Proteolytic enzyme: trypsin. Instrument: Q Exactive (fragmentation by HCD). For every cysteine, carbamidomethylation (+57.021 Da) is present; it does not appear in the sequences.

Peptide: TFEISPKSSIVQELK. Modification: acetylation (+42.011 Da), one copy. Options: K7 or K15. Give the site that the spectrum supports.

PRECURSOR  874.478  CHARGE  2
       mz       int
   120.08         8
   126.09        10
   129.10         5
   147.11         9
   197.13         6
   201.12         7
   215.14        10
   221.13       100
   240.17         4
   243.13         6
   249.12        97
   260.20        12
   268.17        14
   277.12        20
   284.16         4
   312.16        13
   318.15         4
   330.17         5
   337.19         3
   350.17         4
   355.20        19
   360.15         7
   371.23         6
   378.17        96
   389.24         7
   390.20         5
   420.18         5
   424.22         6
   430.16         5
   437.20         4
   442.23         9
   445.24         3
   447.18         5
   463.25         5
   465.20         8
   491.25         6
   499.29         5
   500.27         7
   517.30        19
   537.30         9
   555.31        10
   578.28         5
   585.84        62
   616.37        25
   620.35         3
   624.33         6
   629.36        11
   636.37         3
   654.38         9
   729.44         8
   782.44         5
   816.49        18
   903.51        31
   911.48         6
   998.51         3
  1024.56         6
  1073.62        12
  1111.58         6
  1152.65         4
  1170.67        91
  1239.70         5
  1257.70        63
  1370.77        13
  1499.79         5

Agreement with y4 at 517.30, y5 at 616.37 and y8 at 903.51 is found for K7 but not for K15. K7 carries the modification: TFEISPK(ac)SSIVQELK.

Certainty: good
Assignments: 221.13 a2 | 249.12 b2 | 378.17 b3 | 1170.67 y10 | 1257.70 y11 | 585.84 y10 2+ | 903.51 y8 | 616.37 y5 | 277.12 internal FE | 517.30 y4 | 355.20 internal SPK(ac) | 816.49 y7 | 268.17 internal PK(ac) | 312.16 internal EIS-H2O | 260.20 y2 | 1073.62 y9 | 629.36 y11 2+ | 126.09 immonium K(ac)-NH3 | 215.14 internal EI-CO | 555.31 internal PK(ac)SSI | 147.11 y1 | 654.38 internal PK(ac)SSIV | 442.23 internal SPK(ac)S | 120.08 immonium F | 360.15 b3-H2O | 201.12 internal IS | 389.24 y3 | 500.27 y4-NH3 | 371.23 y3-H2O | 491.25 b4 | 243.13 internal EI | 463.25 a4 | 578.28 b5 | 390.20 internal FEI | 1239.70 y11-H2O | 129.10 y1-H2O | 499.29 y4-H2O | 330.17 internal EIS | 350.17 a3 | 240.17 internal PK(ac)-CO | 337.19 internal SPK(ac)-H2O | 620.35 y11-H2O 2+